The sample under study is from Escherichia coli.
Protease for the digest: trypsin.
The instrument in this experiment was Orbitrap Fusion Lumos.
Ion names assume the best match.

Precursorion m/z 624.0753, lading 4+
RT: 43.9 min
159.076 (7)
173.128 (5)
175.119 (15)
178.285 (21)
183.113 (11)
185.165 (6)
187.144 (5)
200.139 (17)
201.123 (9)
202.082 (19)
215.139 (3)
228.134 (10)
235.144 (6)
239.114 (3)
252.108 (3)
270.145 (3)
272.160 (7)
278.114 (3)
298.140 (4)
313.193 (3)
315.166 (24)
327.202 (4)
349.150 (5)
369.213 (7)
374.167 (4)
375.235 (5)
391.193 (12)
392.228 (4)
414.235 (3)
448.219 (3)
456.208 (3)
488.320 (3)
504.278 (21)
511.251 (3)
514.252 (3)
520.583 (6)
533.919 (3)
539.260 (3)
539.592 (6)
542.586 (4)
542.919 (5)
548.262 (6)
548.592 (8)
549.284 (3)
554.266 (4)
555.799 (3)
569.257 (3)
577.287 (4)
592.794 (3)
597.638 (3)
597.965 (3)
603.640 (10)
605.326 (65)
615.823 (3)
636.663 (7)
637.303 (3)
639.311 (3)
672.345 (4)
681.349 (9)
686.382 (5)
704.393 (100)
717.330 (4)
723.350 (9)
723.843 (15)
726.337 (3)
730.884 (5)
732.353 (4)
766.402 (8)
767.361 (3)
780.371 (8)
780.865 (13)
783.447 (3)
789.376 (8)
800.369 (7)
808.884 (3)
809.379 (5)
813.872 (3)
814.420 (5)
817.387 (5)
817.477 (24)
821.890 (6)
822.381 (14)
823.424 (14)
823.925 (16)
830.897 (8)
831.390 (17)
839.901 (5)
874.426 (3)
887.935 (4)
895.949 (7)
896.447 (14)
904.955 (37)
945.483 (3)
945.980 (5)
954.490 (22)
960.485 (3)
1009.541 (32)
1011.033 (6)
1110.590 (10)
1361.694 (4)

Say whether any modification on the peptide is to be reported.
No modifications to list.

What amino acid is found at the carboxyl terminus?
Arginine, i.e. R.

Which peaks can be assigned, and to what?
904.955,y16²⁺
1009.541,y9
315.166,int(ISN)
954.490,y17²⁺
823.925,y15²⁺ 13C
175.119,y1
896.447,y16-NH3²⁺
823.424,y15²⁺
603.640,y16³⁺
1110.590,y10
681.349,y12²⁺
766.402,y14²⁺
636.663,y17³⁺
159.076,b2
895.949,y16-H2O²⁺
272.160,b3
1011.033,y18²⁺
730.884,y13²⁺
814.420,y15-H2O²⁺
945.980,y17-NH3²⁺
349.150,int(YNA)
375.235,y3
1361.694,y12
672.345,y12-H2O²⁺
392.228,y7²⁺
327.202,int(NLV)
414.235,int(SNLV)
448.219,int(VYNA)
555.799,y10²⁺
488.320,y4
456.208,b5-NH3
783.447,y7
313.193,y5²⁺
549.284,y15³⁺

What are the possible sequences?
SAISNLVYNAVNHTPEGTHITVR (99%)

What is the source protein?
Phosphate regulon sensor protein PhoR (phoR, P08400), residues 320 to 342.

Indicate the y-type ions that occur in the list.
y1, y3, y4, y5, y7, y9, y10, y12, y13, y14, y15, y16, y17 and y18.

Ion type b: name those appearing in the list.
b2 and b3.

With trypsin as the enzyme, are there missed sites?
Missed cleavages: none.